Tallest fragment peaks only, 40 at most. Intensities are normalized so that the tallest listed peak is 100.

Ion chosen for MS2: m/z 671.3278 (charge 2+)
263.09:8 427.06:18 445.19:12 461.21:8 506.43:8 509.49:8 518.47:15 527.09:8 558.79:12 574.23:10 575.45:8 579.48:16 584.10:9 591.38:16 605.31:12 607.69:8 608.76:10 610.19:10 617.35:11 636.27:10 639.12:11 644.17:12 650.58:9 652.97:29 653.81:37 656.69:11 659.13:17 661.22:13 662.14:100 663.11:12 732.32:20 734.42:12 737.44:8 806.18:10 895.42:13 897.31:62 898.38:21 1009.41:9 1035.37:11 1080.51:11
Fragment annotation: 461.21 [y4], 574.23 [y5], 661.22 [y6], 732.32 [y7], 895.42 [y8], 579.48 [y10++], 610.19 [b5], 1009.41 [b9], 1080.51 [b10], 662.14 [parent-H2O++]
Putative peptide: LADM(ox)YASLQASR (very strong, 99%)
Mods: oxidation on M4
Molecular formula: C56H92N16O20S
Calculated monoisotopic mass: 1340.6395 Da
Precursor mass error: +1.2 ppm
Bonds covered: 8 of 11
Residues the ladder does not order: L1-A2, D3-M4, S11-R12

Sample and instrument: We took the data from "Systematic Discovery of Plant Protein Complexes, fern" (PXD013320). The specimen is from Ceratopteris richardii. Recorded for this sample: run type: fraction series; material: frond extract; extract: native extract, size exclusion chromatography. Proteolytic enzyme: trypsin. Spectra from Orbitrap Fusion. Low-resolution MS/MS; allow 0.5 m/z on fragment masses.